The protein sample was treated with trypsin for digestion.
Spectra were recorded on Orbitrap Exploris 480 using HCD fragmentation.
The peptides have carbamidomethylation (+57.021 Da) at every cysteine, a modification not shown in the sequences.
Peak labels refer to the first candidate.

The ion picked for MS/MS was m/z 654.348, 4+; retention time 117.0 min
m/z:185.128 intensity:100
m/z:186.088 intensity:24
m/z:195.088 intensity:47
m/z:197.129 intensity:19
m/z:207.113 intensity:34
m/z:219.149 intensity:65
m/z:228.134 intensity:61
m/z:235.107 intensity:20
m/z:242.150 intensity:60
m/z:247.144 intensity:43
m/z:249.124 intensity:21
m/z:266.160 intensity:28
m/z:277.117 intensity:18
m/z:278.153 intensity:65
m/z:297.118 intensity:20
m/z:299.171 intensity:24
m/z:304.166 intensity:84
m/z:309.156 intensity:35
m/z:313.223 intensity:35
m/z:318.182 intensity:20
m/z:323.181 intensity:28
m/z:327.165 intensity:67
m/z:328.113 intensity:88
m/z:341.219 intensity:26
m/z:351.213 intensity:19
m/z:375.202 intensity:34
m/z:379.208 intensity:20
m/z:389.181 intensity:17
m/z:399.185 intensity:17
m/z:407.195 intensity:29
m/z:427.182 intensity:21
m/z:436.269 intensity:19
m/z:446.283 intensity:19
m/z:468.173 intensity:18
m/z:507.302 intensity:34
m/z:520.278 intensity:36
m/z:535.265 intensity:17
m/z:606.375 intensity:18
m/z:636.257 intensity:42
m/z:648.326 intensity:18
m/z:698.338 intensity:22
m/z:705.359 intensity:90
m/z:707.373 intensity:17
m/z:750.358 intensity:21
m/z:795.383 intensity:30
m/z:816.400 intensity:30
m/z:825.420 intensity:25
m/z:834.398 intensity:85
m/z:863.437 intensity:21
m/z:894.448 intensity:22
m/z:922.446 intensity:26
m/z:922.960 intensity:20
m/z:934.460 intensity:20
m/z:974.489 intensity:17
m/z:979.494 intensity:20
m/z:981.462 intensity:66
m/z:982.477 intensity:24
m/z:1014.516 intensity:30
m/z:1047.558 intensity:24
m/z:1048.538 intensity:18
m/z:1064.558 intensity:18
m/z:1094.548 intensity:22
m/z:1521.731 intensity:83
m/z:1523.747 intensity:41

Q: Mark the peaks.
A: y2 = 278.153, y3 = 407.195, y4 = 520.278, y5 = 648.326, y6 = 705.359, y7 = 834.398, y8 = 981.462, y9 = 1094.548, y13 = 1521.731, y14++ = 825.420, y16++ = 922.446, y18++ = 1014.516, b2 = 185.128, b3 = 242.150, b4 = 341.219, y3-H2O = 389.181, y7-H2O = 816.400, a4 = 313.223, internal AGV = 228.134, internal GQL = 299.171, internal GVF = 304.166, internal FVA = 318.182, internal GHK = 323.181, internal AGVF = 375.202, internal AIGH = 379.208, internal IGHK = 436.269

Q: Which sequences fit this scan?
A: LAGVFVAIGHKPNTDLFEGQLEMK
Est. probability: 0.99
Other candidates: nothing close

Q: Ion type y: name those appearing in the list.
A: y2, y3, y4, y5, y6, y7, y8, y9, y13, y14, y16 and y18.

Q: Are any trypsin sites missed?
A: No, none.

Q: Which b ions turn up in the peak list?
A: b2, b3 and b4.

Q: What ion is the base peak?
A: Ion: b2. m/z: 185.128. Corresponds to the first 2 residues (LA), charge 1+.